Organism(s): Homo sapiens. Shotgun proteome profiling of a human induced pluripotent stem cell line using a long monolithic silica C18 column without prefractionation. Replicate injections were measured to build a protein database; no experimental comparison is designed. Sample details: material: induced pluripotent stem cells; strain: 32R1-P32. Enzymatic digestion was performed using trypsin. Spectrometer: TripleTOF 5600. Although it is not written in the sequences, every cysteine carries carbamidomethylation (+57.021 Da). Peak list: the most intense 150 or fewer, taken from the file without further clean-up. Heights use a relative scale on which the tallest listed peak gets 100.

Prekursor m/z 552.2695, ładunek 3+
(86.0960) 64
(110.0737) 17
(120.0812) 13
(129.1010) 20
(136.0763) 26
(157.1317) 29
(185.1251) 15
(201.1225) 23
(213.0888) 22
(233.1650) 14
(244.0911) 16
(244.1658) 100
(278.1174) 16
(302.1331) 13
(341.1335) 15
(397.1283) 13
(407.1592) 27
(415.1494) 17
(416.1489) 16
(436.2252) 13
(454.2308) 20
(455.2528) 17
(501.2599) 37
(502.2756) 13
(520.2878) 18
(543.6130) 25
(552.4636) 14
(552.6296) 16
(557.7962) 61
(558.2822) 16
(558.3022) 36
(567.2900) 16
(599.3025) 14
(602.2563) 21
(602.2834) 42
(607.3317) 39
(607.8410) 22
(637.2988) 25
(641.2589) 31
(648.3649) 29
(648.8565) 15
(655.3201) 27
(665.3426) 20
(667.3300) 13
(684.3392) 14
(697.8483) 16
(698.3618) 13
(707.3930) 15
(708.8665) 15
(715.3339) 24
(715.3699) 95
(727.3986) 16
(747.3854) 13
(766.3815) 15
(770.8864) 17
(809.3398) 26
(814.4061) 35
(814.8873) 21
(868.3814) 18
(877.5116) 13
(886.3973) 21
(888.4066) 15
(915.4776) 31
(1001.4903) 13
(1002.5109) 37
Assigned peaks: 244.1658 [y2]; 602.2834 [y5]; 715.3699 [y6]; 915.4776 [y8]; 278.1174 [b2]; 407.1592 [b3]; 641.2589 [b5]; 809.3398 [b7-H2O]; 86.0960 [imm L/I]; 120.0812 [imm F]; 136.0763 [imm Y]
Rank 1: YNEFSVSLLNEDPK
Est. probability: 0.99
Other candidates: n/a
PTMs: none
Precursor mass error: -1.2 ppm
Backbone bonds with an ion: 7 of 13
From protein: HEAT repeat-containing protein 1 (HEATR1, Q9H583)
Protein positions: 1067-1080
Taxon: Homo sapiens
Order taken from the database: Y1-N2, F4-S5, S7-L8, N10-D12, P13-K14